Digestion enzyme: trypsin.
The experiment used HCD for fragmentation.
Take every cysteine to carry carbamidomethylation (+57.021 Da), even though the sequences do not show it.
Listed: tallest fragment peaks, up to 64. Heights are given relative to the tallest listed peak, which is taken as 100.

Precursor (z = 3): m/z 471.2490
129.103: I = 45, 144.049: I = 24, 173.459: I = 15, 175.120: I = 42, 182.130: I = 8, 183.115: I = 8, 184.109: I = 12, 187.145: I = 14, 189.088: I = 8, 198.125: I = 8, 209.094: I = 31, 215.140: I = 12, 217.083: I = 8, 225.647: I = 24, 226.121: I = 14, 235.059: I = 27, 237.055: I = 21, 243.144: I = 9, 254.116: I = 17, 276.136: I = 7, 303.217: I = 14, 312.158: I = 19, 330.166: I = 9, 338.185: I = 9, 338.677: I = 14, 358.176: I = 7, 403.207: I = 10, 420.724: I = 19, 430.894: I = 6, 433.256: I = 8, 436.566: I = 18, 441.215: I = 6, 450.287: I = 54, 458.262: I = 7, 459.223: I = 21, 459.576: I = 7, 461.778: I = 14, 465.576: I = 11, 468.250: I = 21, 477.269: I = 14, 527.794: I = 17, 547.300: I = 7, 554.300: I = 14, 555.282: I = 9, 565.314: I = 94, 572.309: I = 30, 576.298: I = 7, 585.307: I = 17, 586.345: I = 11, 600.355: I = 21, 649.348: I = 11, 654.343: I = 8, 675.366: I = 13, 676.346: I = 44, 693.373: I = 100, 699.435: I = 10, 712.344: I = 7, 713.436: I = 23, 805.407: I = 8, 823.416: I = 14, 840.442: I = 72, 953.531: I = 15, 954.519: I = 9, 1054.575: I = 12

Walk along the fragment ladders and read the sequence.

Precursor: m/z 471.2490; charge: 3+; neutral mass: 1410.725 Da.

y ions in order from the C-terminus, measured from water plus a proton (19.018):
y1 175.120: +156.102 = R
y2 303.217: +128.097 = K
y3 450.287: +147.070 = F
y4 565.314: +115.027 = D
y5 693.373: +128.059 = Q
y6 840.442: +147.069 = F
y7 953.531: +113.089 = L/I
y8 1054.575: +101.044 = T
From the last y ion to the intact peptide (MH+): 357.16 = a gap, left open

b-ion ladder, read starting at the N-terminus, from a single proton (1.007):
b2 243.144: +242.137 = a gap that fits E + L/I, or K + N (order open)
b3 358.176: +115.032 = D
b4 459.223: +101.047 = T
b5 572.309: +113.086 = L/I

Putting the steps together: (242.137 Da)DTLFQDFKR. This is not a full sequence. Any L could be I.

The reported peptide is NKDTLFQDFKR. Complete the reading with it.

The gap of 242.137 is NK, calculated 242.138.
The peptide's calculated mass is 1410.726 Da.

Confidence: 0.99
Peak labels:
175.120,y1
303.217,y2
450.287,y3
225.647,y3++
565.314,y4
693.373,y5
840.442,y6
420.724,y6++
953.531,y7
477.269,y7++
1054.575,y8
527.794,y8++
585.307,y9++
649.348,y10++
243.144,b2
358.176,b3
459.223,b4
572.309,b5
433.256,y3-NH3
547.300,y4-H2O
675.366,y5-H2O
676.346,y5-NH3
338.185,y5-H2O++
338.677,y5-NH3++
823.416,y6-NH3
576.298,y9-H2O++
226.121,b2-NH3
441.215,b4-H2O
554.300,b5-H2O
555.282,b5-NH3
465.576,precursor-NH3+++
187.145,TL-CO internal
189.088,DT-CO internal
215.140,TL internal
217.083,DT internal
276.136,FQ internal
312.158,DTL-H2O internal
330.166,DTL internal
458.262,KDTL internal